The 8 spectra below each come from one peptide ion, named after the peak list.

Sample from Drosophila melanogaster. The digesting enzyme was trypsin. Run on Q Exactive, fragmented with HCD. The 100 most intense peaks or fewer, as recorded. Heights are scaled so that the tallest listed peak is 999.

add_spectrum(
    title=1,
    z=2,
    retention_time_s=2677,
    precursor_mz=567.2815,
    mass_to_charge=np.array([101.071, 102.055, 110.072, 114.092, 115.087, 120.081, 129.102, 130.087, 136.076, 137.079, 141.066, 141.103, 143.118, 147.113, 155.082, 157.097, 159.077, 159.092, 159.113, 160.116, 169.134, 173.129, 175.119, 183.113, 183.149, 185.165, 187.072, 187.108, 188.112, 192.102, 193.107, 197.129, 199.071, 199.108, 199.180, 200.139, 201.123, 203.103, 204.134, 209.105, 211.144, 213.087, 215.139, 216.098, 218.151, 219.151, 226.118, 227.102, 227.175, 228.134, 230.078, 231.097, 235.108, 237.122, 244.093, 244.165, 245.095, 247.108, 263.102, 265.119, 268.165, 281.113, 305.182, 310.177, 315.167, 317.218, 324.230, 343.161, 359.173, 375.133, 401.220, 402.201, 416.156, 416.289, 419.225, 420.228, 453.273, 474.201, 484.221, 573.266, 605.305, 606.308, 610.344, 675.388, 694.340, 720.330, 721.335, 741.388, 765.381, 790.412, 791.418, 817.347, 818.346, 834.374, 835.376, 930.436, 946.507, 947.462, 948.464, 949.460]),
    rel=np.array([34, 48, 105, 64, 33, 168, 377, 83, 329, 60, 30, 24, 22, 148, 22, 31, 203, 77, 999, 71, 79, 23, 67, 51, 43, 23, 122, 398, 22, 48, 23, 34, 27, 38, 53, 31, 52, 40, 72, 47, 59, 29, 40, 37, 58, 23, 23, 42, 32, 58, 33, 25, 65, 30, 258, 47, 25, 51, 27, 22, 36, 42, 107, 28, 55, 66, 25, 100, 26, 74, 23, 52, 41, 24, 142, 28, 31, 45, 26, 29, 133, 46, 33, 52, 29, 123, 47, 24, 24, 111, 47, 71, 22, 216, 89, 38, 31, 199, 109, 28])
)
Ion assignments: [(147.113, "y1"), (204.134, "y2"), (305.182, "y3"), (419.225, "y4"), (605.305, "y5"), (720.330, "y6"), (834.374, "y7"), (947.462, "y8"), (187.108, "b2"), (930.436, "b8"), (129.102, "y1-H2O"), (130.087, "y1-NH3"), (402.201, "y4-NH3"), (817.347, "y7-NH3"), (159.113, "a2"), (343.161, "int LND"), (416.156, "int NDW"), (159.092, "Imm-W"), (160.116, "a2 iso1"), (188.112, "b2 iso1"), (420.228, "y4 iso1"), (606.308, "y5 iso1"), (721.335, "y6 iso1"), (818.346, "y7-NH3 iso1"), (835.376, "y7 iso1"), (948.464, "y8 iso1"), (949.460, "y8 iso2")]
ID: SVLNDWNTGK [high]

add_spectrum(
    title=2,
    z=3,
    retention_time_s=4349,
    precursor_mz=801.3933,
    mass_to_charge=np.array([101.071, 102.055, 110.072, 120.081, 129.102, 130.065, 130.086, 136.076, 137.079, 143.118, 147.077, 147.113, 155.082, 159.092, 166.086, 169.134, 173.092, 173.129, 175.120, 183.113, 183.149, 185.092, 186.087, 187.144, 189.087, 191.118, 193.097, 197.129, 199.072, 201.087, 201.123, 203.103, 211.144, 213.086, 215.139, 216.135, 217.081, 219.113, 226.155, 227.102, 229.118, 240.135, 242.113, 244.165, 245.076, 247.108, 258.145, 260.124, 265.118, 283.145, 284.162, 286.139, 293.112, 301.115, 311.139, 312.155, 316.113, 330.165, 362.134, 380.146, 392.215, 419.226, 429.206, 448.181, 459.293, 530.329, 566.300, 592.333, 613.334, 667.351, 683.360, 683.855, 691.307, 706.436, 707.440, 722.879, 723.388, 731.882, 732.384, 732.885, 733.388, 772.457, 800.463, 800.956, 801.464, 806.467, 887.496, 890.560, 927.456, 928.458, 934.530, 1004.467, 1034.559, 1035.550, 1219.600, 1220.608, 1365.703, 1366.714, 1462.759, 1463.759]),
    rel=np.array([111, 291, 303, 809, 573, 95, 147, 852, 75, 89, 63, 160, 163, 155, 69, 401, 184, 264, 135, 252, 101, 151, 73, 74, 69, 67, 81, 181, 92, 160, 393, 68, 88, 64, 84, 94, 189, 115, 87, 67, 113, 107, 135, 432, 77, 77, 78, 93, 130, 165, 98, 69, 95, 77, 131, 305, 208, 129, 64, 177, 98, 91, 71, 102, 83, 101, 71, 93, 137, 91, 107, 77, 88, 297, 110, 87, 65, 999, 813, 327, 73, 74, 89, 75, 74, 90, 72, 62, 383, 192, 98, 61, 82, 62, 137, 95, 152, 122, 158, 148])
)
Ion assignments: [(147.113, "y1"), (244.165, "y2"), (459.293, "y4"), (530.329, "y5"), (772.457, "y7"), (1034.559, "y9"), (1365.703, "y12"), (683.360, "y12++"), (1462.759, "y13"), (731.882, "y13++"), (201.123, "b2"), (330.165, "b3"), (129.102, "y1-H2O"), (130.086, "y1-NH3"), (226.155, "y2-H2O"), (722.879, "y13-H2O++"), (183.113, "b2-H2O"), (312.155, "b3-H2O"), (173.129, "a2"), (301.115, "int AND"), (362.134, "int SEY-H2O"), (380.146, "int SEY"), (448.181, "int FAND"), (691.307, "int PPSFFD"), (102.055, "Imm-E"), (120.081, "Imm-F"), (136.076, "Imm-Y"), (137.079, "Imm-Y iso1"), (732.384, "y13++ iso1"), (732.885, "y13++ iso2"), (733.388, "y13++ iso3"), (1366.714, "y12 iso1"), (1463.759, "y13 iso1")]
ID: ISEYFANDPPSFFDELASKPK [high]

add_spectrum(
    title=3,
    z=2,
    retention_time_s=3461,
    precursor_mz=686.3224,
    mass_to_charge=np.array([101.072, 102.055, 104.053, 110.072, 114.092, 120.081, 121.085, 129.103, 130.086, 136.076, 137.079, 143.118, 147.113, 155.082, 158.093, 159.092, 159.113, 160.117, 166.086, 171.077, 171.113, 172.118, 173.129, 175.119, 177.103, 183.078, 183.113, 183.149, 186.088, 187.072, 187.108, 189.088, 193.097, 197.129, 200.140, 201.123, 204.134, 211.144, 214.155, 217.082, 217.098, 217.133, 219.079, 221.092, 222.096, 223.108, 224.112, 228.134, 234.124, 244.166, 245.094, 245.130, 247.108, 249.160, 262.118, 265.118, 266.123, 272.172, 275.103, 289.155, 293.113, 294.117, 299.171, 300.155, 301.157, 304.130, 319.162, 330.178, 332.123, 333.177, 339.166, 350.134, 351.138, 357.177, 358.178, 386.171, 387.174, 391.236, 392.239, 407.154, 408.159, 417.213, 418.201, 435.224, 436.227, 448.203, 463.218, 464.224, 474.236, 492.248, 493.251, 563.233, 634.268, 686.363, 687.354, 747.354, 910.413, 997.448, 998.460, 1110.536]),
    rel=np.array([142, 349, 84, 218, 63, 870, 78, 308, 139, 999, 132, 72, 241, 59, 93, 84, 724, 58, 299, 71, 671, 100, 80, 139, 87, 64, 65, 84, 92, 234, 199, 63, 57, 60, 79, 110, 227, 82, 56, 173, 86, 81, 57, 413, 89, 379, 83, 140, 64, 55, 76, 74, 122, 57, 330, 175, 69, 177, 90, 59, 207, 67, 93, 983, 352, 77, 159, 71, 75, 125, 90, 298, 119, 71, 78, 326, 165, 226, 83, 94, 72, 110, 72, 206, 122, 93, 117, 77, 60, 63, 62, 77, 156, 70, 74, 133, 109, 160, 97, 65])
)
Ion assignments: [(147.113, "y1"), (333.177, "y3"), (448.203, "y4"), (563.233, "y5"), (634.268, "y6"), (747.354, "y7"), (910.413, "y8"), (997.448, "y9"), (1110.536, "y10"), (262.118, "b2"), (129.103, "y1-H2O"), (130.086, "y1-NH3"), (245.094, "b2-NH3"), (358.178, "b3-NH3"), (234.124, "a2"), (300.155, "int IAD"), (435.224, "int SYIA"), (463.218, "int YIAD"), (102.055, "Imm-E"), (120.081, "Imm-F"), (136.076, "Imm-Y"), (121.085, "Imm-F iso1"), (137.079, "Imm-Y iso1"), (301.157, "int IAD iso1"), (436.227, "int SYIA iso1"), (464.224, "int YIAD iso1"), (998.460, "y9 iso1")]
ID: FNLSYIADDGEK [high]

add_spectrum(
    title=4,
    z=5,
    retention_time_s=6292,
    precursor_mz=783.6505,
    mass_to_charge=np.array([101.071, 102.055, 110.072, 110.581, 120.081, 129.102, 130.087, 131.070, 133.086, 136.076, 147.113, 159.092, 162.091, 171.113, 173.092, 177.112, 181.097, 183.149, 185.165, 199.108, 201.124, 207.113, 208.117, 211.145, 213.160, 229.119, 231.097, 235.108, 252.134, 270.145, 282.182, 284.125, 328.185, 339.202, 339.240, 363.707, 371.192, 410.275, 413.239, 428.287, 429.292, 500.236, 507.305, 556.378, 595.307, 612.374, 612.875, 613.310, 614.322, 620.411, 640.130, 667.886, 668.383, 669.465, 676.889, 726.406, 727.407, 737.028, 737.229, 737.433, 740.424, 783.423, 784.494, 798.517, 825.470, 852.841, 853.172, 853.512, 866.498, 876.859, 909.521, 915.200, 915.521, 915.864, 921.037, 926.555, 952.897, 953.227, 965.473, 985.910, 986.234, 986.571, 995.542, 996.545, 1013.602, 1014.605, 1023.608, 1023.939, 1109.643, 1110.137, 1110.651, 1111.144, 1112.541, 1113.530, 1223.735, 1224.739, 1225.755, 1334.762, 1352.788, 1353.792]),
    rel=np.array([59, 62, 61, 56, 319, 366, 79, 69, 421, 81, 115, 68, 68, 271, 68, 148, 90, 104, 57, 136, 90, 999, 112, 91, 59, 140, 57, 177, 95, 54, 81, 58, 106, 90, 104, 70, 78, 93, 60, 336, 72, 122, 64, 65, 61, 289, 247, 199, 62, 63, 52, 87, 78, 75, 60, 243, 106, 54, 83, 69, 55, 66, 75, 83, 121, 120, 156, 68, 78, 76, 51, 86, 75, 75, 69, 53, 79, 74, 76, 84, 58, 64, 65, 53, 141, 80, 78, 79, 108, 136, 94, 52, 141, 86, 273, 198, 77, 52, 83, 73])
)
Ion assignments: [(147.113, "y1"), (428.287, "y4"), (556.378, "y5"), (669.465, "y6"), (798.517, "y7"), (926.555, "y8"), (1013.602, "y9"), (507.305, "y9++"), (1223.735, "y11"), (612.374, "y11++"), (1352.788, "y12"), (676.889, "y12++"), (1109.643, "y20++"), (852.841, "y23+++"), (235.108, "b2"), (129.102, "y1-H2O"), (130.087, "y1-NH3"), (410.275, "y4-H2O"), (1334.762, "y12-H2O"), (667.886, "y12-H2O++"), (207.113, "a2"), (252.134, "int PTA-H2O"), (270.145, "int PTA"), (282.182, "int APL"), (284.125, "int DAP"), (328.185, "int VLD"), (339.240, "int PLK"), (371.192, "int QEL"), (500.236, "int PTATE"), (620.411, "int PLKPAI"), (101.071, "Imm-Q"), (102.055, "Imm-E"), (120.081, "Imm-F"), (208.117, "a2 iso1"), (429.292, "y4 iso1"), (612.875, "y11++ iso1"), (668.383, "y12-H2O++ iso1"), (853.172, "y23+++ iso1"), (853.512, "y23+++ iso2"), (1014.605, "y9 iso1"), (1110.137, "y20++ iso1"), (1224.739, "y11 iso1"), (1353.792, "y12 iso1")]
ID: SFPTATEIIVLDAPLKPAIKEEVVEPLSQELKPALK [fairly high]

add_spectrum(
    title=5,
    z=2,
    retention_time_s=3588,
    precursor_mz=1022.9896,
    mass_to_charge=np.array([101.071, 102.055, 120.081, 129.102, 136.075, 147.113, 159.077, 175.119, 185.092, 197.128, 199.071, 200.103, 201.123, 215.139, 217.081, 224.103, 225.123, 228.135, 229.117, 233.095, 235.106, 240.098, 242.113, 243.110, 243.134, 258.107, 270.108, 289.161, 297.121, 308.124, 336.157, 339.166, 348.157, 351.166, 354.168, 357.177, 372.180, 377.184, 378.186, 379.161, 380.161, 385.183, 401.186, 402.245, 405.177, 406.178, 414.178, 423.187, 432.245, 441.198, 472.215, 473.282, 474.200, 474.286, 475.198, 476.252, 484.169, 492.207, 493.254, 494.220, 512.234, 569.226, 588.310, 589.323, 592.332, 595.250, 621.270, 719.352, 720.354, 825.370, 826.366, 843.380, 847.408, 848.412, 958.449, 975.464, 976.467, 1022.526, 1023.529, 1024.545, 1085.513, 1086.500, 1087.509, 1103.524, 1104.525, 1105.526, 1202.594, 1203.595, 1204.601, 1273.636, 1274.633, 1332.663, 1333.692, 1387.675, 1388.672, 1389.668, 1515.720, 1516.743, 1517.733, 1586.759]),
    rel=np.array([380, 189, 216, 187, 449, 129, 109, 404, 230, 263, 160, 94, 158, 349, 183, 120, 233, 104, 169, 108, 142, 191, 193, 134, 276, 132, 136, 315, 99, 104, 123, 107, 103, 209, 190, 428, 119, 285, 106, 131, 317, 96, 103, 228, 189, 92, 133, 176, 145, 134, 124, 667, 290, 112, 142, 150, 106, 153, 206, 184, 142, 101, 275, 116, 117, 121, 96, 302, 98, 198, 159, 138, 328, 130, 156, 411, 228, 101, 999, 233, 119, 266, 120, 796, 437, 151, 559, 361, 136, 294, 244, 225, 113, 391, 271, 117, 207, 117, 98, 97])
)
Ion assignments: [(175.119, "y1"), (289.161, "y2"), (402.245, "y3"), (473.282, "y4"), (588.310, "y5"), (719.352, "y6"), (847.408, "y7"), (975.464, "y8"), (1103.524, "y9"), (1202.594, "y10"), (1273.636, "y11"), (1387.675, "y12"), (1515.720, "y13"), (1586.759, "y14"), (243.134, "b2"), (372.180, "b3"), (843.380, "b8"), (1085.513, "y9-H2O"), (1086.500, "y9-NH3"), (225.123, "b2-H2O"), (354.168, "b3-H2O"), (441.198, "b4-H2O"), (512.234, "b5-H2O"), (825.370, "b8-H2O"), (102.055, "a1"), (215.139, "a2"), (159.077, "int SA"), (199.071, "int ES-H2O"), (200.103, "int AQ"), (217.081, "int ES"), (228.135, "int VQ"), (243.110, "int QN"), (385.183, "int QQQ"), (101.071, "Imm-Q"), (474.286, "y4 iso1"), (720.354, "y6 iso1"), (848.412, "y7 iso1"), (976.467, "y8 iso1"), (1087.509, "y9-NH3 iso1"), (1104.525, "y9 iso1"), (1105.526, "y9 iso2"), (1203.595, "y10 iso1"), (1204.601, "y10 iso2"), (1274.633, "y11 iso1"), (1388.672, "y12 iso1"), (1389.668, "y12 iso2")]
ID: ELESAQNAVQQQMDALNR [high]

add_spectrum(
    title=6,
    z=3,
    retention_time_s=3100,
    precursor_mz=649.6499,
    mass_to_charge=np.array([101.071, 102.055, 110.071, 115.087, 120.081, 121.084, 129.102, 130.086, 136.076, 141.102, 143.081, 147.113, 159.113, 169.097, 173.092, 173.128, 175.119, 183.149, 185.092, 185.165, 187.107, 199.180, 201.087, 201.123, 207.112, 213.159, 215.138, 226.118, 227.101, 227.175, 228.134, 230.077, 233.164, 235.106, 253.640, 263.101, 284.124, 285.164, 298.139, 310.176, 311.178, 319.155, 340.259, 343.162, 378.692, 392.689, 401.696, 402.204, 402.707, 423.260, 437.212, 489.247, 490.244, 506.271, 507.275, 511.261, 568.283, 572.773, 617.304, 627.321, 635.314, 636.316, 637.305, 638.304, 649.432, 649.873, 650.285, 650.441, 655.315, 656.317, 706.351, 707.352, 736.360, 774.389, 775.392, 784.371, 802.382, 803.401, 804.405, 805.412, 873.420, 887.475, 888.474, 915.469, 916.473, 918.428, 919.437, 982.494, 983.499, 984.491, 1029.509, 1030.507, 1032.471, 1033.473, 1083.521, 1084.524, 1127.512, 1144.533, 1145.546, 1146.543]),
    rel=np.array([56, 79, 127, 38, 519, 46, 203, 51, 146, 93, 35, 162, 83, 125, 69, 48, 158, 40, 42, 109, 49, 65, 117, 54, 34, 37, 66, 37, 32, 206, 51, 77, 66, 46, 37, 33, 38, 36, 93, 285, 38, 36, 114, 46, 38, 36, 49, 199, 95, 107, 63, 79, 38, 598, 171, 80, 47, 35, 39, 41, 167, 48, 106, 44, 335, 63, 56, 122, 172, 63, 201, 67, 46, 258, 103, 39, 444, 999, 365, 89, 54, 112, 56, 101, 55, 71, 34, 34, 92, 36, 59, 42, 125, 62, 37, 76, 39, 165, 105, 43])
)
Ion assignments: [(175.119, "y1"), (506.271, "y4"), (253.640, "y4++"), (635.314, "y5"), (706.351, "y6"), (803.401, "y7"), (402.204, "y7++"), (918.428, "y8"), (1032.471, "y9"), (285.164, "b3"), (511.261, "b5"), (568.283, "b6"), (655.315, "b7"), (802.382, "b8"), (401.696, "b8++"), (915.469, "b9"), (1029.509, "b10"), (1144.533, "b11"), (572.773, "b11++"), (489.247, "y4-NH3"), (617.304, "y5-H2O"), (637.305, "b7-H2O"), (319.155, "b7-H2O++"), (784.371, "b8-H2O"), (392.689, "b8-H2O++"), (1127.512, "b11-NH3"), (627.321, "a7"), (774.389, "a8"), (887.475, "a9"), (141.102, "int AP-CO"), (169.097, "int AP"), (173.092, "int AE-CO"), (185.092, "int PS"), (201.087, "int AE"), (207.112, "int SF-CO"), (227.101, "int PE"), (228.134, "int IN"), (230.077, "int ND"), (235.106, "int SF"), (284.124, "int PEG"), (298.139, "int APE"), (343.162, "int IND"), (102.055, "Imm-E"), (120.081, "Imm-F"), (121.084, "Imm-F iso1"), (402.707, "y7++ iso1"), (507.275, "y4 iso1"), (636.316, "y5 iso1"), (638.304, "b7-H2O iso1"), (656.317, "b7 iso1"), (707.352, "y6 iso1"), (775.392, "a8 iso1"), (804.405, "y7 iso1"), (805.412, "y7 iso2"), (888.474, "a9 iso1"), (916.473, "b9 iso1"), (919.437, "y8 iso1"), (1030.507, "b10 iso1"), (1033.473, "y9 iso1"), (1145.546, "b11 iso1"), (1146.543, "b11 iso2")]
ID: GRAPEGSFINDPAEPSFR [high]

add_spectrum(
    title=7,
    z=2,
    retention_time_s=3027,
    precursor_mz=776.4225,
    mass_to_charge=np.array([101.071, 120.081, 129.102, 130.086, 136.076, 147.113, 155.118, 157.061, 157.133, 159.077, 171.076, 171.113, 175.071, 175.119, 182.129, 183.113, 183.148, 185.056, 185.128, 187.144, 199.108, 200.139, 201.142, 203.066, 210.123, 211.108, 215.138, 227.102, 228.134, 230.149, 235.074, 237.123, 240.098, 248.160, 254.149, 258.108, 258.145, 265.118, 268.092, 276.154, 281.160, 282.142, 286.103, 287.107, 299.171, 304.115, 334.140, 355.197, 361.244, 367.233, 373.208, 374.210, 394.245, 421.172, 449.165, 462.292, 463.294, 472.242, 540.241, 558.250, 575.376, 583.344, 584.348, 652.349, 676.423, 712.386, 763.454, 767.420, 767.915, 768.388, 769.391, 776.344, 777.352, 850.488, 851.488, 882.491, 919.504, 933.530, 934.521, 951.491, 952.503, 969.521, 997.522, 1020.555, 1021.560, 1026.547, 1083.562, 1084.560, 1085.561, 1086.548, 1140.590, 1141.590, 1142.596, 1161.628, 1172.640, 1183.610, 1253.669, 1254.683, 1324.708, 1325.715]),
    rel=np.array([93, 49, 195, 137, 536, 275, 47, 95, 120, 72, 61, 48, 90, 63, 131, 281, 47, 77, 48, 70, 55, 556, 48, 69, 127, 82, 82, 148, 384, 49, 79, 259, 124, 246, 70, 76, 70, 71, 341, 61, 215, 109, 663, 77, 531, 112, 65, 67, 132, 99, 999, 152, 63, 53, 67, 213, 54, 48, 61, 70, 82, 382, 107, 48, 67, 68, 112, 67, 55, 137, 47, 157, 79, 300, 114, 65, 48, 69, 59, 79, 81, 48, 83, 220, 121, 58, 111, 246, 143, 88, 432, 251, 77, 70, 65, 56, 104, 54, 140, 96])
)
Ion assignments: [(147.113, "y1"), (276.154, "y2"), (373.208, "y3"), (583.344, "y5"), (712.386, "y6"), (882.491, "y8"), (969.521, "y9"), (1026.547, "y10"), (1083.562, "y11"), (1140.590, "y12"), (1253.669, "y13"), (1324.708, "y14"), (228.134, "b2"), (299.171, "b3"), (129.102, "y1-H2O"), (130.086, "y1-NH3"), (258.145, "y2-H2O"), (355.197, "y3-H2O"), (952.503, "y9-NH3"), (210.123, "b2-H2O"), (211.108, "b2-NH3"), (281.160, "b3-H2O"), (282.142, "b3-NH3"), (394.245, "b4-H2O"), (951.491, "b11-H2O"), (1161.628, "b13-H2O"), (101.071, "a1"), (200.139, "a2"), (767.420, "precursor-H2O++"), (157.133, "int AI-CO"), (171.113, "int VA"), (185.128, "int AI"), (199.108, "int EP-CO"), (227.102, "int EP"), (201.142, "a2 iso1"), (374.210, "y3 iso1"), (584.348, "y5 iso1"), (767.915, "precursor-H2O++ iso1"), (1141.590, "y12 iso1"), (1142.596, "y12 iso2"), (1254.683, "y13 iso1"), (1325.715, "y14 iso1")]
ID: QVAIGGGSGLEPIPEK [high]

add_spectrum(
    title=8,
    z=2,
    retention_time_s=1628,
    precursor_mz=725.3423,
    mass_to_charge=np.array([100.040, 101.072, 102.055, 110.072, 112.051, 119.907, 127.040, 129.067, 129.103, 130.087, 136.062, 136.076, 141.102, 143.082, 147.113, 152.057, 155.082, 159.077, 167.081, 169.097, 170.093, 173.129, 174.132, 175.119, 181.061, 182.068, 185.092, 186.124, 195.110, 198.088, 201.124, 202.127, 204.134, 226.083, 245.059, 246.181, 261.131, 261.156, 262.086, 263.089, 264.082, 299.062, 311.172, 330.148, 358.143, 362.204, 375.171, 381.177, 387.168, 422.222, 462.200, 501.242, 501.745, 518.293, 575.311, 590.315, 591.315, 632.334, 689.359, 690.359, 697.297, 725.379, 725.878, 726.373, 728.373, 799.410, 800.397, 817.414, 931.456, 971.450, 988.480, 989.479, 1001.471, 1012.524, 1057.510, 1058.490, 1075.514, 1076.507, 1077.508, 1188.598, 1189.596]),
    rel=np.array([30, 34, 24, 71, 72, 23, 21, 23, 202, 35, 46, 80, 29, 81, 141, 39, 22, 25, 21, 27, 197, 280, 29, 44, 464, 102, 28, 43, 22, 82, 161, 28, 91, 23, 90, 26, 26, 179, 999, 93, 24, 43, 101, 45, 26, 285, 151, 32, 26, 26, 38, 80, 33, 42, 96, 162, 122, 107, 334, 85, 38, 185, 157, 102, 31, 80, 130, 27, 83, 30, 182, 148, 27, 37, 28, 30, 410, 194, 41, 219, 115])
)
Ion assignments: [(147.113, "y1"), (204.134, "y2"), (261.156, "y3"), (362.204, "y4"), (518.293, "y6"), (575.311, "y7"), (632.334, "y8"), (689.359, "y9"), (817.414, "y10"), (931.456, "y11"), (988.480, "y12"), (1075.514, "y13"), (1188.598, "y14"), (262.086, "b2"), (375.171, "b3"), (462.200, "b4"), (129.103, "y1-H2O"), (130.087, "y1-NH3"), (186.124, "y2-H2O"), (799.410, "y10-H2O"), (800.397, "y10-NH3"), (971.450, "y12-NH3"), (1057.510, "y13-H2O"), (1058.490, "y13-NH3"), (198.088, "b2-CH4SO"), (245.059, "b2-NH3"), (311.172, "b3-CH4SO"), (358.143, "b3-NH3"), (159.077, "int TG"), (173.129, "int IS-CO"), (201.124, "int IS"), (101.072, "Imm-Q"), (174.132, "int IS-CO iso1"), (202.127, "int IS iso1"), (263.089, "b2 iso1"), (690.359, "y9 iso1"), (989.479, "y12 iso1"), (1076.507, "y13 iso1"), (1077.508, "y13 iso2"), (1189.596, "y14 iso1")]
ID: NM[Oxidation]ISGNQGGGGVTGGK [high]